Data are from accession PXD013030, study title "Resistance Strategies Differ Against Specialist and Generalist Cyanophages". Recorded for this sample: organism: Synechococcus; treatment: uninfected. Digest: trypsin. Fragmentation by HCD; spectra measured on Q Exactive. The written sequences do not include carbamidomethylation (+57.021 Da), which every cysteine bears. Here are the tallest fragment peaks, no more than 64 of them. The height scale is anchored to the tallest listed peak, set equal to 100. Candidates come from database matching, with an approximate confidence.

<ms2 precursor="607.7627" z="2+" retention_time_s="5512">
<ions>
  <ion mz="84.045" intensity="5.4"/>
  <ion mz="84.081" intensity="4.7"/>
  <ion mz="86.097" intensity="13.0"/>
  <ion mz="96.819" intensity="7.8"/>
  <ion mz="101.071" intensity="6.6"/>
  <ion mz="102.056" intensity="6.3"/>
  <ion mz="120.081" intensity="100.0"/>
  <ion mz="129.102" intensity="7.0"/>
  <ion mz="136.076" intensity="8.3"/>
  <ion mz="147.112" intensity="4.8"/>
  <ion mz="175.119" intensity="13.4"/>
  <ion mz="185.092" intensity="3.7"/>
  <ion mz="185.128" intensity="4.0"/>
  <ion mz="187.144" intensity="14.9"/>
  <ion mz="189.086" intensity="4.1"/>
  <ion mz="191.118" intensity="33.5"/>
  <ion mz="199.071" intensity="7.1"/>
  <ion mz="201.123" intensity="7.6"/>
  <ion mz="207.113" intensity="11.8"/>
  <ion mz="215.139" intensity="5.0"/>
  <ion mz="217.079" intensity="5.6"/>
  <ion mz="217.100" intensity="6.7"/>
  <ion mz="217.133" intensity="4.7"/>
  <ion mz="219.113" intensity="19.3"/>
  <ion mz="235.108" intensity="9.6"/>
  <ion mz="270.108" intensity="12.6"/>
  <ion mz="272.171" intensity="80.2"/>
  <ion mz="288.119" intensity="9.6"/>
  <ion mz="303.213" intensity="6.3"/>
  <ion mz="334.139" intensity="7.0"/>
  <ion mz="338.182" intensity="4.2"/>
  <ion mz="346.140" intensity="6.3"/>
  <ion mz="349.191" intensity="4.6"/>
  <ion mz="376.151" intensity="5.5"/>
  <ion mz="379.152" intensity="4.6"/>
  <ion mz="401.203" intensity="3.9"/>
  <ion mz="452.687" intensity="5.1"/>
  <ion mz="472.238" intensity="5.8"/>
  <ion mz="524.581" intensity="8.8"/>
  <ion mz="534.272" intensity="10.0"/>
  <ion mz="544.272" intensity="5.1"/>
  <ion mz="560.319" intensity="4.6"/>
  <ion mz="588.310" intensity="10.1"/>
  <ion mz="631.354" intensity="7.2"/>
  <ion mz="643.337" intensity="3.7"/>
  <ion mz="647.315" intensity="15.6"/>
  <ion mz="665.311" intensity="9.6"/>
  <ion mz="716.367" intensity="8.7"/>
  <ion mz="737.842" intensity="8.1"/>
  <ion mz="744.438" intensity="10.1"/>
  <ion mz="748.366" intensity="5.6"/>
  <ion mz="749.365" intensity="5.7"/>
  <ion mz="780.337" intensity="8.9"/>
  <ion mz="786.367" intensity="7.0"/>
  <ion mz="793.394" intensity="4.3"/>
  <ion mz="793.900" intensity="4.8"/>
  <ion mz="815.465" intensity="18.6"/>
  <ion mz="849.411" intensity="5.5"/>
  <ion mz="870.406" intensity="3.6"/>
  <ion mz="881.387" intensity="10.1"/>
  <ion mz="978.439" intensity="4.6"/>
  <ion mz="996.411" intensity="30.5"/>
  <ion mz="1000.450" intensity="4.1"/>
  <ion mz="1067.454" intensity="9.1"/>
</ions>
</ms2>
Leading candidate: FADTDMGQMAK, 99%
Mods: none
Elemental formula: C50H79N13O18S2
Calculated monoisotopic mass: 1213.5107 Da
Error: +0.1 ppm
Matched intensity: 43%
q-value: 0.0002
Measured neutral mass: 1213.511 Da
Fragment assignments: 147.112 y1, 349.191 y3, 534.272 y5, 665.311 y6, 780.337 y7, 881.387 y8, 996.411 y9, 1067.454 y10, 219.113 b2, 334.139 b3, 129.102 y1-H2O, 201.123 y2-NH3, 191.118 a2, 270.108 int. ADT-H2O, 288.119 int. ADT, 84.045 imm. Q-NH3, 84.081 imm. K-NH3, 101.071 imm. Q, 120.081 imm. F